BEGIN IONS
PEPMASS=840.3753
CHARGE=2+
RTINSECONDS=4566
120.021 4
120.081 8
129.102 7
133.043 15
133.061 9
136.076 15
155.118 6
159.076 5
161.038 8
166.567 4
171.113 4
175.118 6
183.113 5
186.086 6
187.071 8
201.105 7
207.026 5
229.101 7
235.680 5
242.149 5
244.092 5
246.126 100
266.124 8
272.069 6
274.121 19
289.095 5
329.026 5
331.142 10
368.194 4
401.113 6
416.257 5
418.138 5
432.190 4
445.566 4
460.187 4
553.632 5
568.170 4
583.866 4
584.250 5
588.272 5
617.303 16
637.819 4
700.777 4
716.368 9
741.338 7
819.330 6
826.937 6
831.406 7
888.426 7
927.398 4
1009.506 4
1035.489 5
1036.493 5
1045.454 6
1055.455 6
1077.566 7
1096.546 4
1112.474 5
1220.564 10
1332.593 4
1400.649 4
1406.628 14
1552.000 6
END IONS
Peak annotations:
ion	m/z
y5	617.303
y6	716.368
y7	831.406
y8	888.426
y9	1035.489
y11	1220.564
y13	1406.628
b2	274.121
b3	331.142
b4	460.187
y12-17	1332.593
a1	133.043
a2	246.126
a4	432.190
GE-28 internal	159.076
IG internal	171.113
GQ internal	186.086
GE internal	187.071
GEG internal	244.092
HQ internal	266.124
imm. F	120.081
imm. Y	136.076
y9+i	1036.493
Likeliest peptide: C[+57.0215]IGEGQFGDVHQGIY
ID confidence: 0.99
Modifications: carbamidomethylation on C1 | Share of listed intensity explained: 57% | Bond coverage: 8 of 14 | Source protein: Focal adhesion kinase 1 (PTK2, Q05397) | Precursor neutral mass: 1678.736 Da | Cleavage: one end was not made by the enzyme | Order not fixed by the main ion series: C1-I2, G5-Q6, H11-Y15

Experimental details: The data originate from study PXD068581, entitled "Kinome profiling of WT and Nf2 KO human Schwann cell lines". The sample comes from Homo sapiens. Enzyme used for proteolysis: trypsin. Tandem mass spectra were obtained on Q Exactive HF by means of HCD fragmentation.